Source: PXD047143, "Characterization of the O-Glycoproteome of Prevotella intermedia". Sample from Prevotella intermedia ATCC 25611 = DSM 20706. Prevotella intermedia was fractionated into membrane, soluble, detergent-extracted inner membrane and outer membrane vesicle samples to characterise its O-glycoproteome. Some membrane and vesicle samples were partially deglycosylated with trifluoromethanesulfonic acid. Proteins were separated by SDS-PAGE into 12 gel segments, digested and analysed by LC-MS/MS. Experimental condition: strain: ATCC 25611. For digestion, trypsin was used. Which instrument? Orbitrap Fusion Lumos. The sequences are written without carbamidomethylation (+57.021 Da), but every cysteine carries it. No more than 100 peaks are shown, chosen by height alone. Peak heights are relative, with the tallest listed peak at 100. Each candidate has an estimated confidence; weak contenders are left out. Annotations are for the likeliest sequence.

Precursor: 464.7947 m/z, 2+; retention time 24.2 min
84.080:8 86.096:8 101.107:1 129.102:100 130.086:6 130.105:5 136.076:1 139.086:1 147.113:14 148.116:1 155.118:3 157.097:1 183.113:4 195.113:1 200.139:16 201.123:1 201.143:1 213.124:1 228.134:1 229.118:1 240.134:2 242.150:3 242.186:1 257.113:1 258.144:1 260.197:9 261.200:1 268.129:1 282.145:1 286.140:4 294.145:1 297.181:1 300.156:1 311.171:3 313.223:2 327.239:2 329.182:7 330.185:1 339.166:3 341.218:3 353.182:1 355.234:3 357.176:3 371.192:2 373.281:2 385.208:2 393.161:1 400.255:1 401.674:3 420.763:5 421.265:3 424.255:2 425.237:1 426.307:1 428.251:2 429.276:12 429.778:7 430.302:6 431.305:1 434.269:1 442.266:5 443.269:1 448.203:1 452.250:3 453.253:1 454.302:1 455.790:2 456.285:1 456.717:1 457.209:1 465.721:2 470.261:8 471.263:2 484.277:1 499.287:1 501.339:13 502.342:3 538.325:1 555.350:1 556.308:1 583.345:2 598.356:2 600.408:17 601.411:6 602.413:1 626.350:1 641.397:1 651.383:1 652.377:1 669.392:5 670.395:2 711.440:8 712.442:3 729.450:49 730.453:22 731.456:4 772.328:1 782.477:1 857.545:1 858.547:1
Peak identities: y1 +K (147.113) | y2 +I (260.197) | y3 +L (373.281) | y4 +G (430.302) | y5 +A (501.339) | y6 +V (600.408) | y7 +E (729.450) | y8 +K (857.545) | y8 2+ (429.276) | b2 +AK (200.139) | b3 +E (329.182) | b4 +V (428.251) | b5 +A (499.287) | b6 +G (556.308) | b7 +L (669.392) | b8 +I (782.477) | y1-H2O (129.102) | y1-NH3 (130.086) | y2-H2O (242.186) | y7-H2O (711.440) | y8-NH3 2+ (420.763) | b2-NH3 (183.113) | b3-H2O (311.171) | b7-H2O (651.383) | a4 (400.255) | a7 (641.397) | p-H2O 2+ (455.790) | p-NH3 2+ (456.285) | internal-EV-CO (201.123) | internal-VAG (228.134) | internal-EV (229.118) | internal-KE-H2O (240.134) | internal-AGL (242.150) | internal-KE (258.144) | internal-EVA-H2O (282.145) | internal-EVA (300.156) | internal-VAGL (341.218) | internal-AGLI (355.234) | internal-EVAG (357.176) | immonium K-NH3 (84.080) | immonium L/I (86.096) | immonium K (101.107) | y1-H2O M+1 (130.105) | y1 M+1 (148.116) | b2 M+1 (201.143) | y2 M+1 (261.200) | b3 M+1 (330.185) | y8-NH3 2+ M+1 (421.265) | y8 2+ M+1 (429.778) | y4 M+1 (431.305) | y5 M+1 (502.342) | y6 M+1 (601.411) | y6 M+2 (602.413) | b7 M+1 (670.395) | y7-H2O M+1 (712.442) | y7 M+1 (730.453) | y7 M+2 (731.456) | y8 M+1 (858.547)
Potential peptides:
1) AKEVAGLIK	0.99
Modifications: none; Chemical formula: C42H77N11O12; Monoisotopic mass: 927.5753 Da; Share of listed intensity explained: 85%; Bonds covered: 8 of 8; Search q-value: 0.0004; Species: Prevotella intermedia; Measured neutral mass: 927.575 Da; Order not shown by the fragments: none